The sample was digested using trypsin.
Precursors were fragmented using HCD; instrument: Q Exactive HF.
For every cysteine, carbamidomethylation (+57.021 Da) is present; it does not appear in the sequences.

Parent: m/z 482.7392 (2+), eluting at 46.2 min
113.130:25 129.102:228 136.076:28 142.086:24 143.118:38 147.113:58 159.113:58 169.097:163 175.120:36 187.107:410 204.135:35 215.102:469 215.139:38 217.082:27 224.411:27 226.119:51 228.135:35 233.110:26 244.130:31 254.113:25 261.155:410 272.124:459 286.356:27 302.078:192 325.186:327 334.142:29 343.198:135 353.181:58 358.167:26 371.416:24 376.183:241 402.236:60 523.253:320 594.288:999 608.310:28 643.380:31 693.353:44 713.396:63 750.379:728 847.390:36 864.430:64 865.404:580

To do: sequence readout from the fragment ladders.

Precursor m/z = 482.7392, charge = 2+, neutral mass = 963.464 Da.

y ladder (C-terminus first), start = water + proton (19.018):
y1 147.113: +128.095 = K
y2 204.135: +57.022 = G
y3 261.155: +57.020 = G
y4 376.183: +115.028 = D
y5 523.253: +147.070 = F
y6 594.288: +71.035 = A
y7 693.353: +99.065 = V
y8 750.379: +57.026 = G
y9 865.404: +115.025 = D
Difference between MH+ and the last y ion: 99.07 = V

b series, read from the N-terminus, starting from a proton (1.007):
b2 215.102: +214.095 = possibly D + V
b3 272.124: +57.022 = G

The spectrum is assigned to VDGVAFDGGK, calculated mass 963.466 Da.

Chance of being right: 99%
Fragment matches: 594.288 [y6]; 750.379 [y8]; 865.404 [y9]; 215.102 [b2]; 272.124 [b3]; 261.155 [y3]; 187.107 [a2]; 523.253 [y5]; 376.183 [y4]; 129.102 [y1-H2O]; 147.113 [y1]; 353.181 [b4-H2O]; 693.353 [y7]; 847.390 [y9-H2O]; 204.135 [y2]; 228.135 [internal-GVA]; 244.130 [a3]; 334.142 [internal-AFD]; 254.113 [b3-H2O]